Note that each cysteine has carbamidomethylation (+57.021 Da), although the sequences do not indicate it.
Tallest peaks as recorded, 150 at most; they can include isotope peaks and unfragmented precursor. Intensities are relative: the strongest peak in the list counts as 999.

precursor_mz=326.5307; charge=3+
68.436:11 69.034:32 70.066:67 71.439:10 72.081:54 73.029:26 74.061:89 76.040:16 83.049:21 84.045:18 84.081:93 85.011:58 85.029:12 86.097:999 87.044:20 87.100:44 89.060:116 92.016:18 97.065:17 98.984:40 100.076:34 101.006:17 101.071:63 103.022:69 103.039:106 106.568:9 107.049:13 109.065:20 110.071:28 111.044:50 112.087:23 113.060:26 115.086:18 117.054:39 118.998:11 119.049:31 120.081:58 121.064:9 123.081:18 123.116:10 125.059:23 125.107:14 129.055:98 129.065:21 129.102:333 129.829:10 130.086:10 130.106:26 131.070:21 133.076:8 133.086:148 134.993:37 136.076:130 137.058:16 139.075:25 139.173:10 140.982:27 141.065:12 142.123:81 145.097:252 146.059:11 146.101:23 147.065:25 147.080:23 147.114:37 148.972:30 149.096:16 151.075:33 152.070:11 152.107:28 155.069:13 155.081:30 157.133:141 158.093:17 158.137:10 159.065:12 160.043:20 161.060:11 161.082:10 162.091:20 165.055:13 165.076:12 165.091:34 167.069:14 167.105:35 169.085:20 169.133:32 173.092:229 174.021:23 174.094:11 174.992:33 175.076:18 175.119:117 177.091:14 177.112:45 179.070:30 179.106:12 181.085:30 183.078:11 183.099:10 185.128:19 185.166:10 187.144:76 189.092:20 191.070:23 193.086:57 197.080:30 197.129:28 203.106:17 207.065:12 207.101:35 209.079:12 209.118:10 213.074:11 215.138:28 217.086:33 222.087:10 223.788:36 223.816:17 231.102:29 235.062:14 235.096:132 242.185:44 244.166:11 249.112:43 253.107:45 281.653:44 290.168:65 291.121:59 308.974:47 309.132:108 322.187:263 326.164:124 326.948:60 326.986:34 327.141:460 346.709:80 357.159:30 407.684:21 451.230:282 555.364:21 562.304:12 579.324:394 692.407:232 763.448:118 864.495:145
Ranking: {"LTALKEFR": "confident, 99%"}
Theoretical neutral mass: 976.5706 Da
Precursor error: -0.3 ppm
Share of listed intensity explained: 48%
Cleavages seen: 7 of 7
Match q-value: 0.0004
Source protein: Endoplasmic reticulum transmembrane helix translocase (SPF1, P39986)
Position in protein: 240-247
Species: Saccharomyces cerevisiae
Neutral mass: 976.570 Da
Peak assignments: 74.061 imm. T; 84.045 imm. E-H2O; 84.081 imm. K-NH3; 86.097 imm. L/I; 87.100 imm. L/I isotope; 112.087 imm. R-NH3; 120.081 imm. F; 145.097 int. TA-CO; 146.101 int. TA-CO isotope; 155.081 int. TA-H2O; 157.133 int. AL-CO; 158.093 y(1)-NH3+; 158.137 int. AL-CO isotope; 173.092 int. TA; 174.094 int. TA isotope; 175.119 y(1)+; 185.128 int. AL; 187.144 a(2)+; 197.129 b(2)-H2O+; 215.138 b(2)+; 242.185 int. LK; 281.653 y(4)-NH3++; 290.168 y(4)++; 322.187 y(2)+; 346.709 y(5)++; 451.230 y(3)+; 562.304 y(4)-NH3+; 579.324 y(4)+; 692.407 y(5)+; 763.448 y(6)+; 864.495 y(7)+

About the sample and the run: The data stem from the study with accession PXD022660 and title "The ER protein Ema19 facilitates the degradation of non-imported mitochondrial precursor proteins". Species listed for the study: Chlamydomonas reinhardtii and Saccharomyces cerevisiae. Experimental condition: material: cell lysate; medium: full medium with 2% glucose; extract: GFP-Trap co-immunoprecipitation, on-bead tryptic digest. The proteins had been digested by trypsin. The spectra were recorded on Q Exactive HF. The software merged each recognised isotope cluster into one peak at charge 1.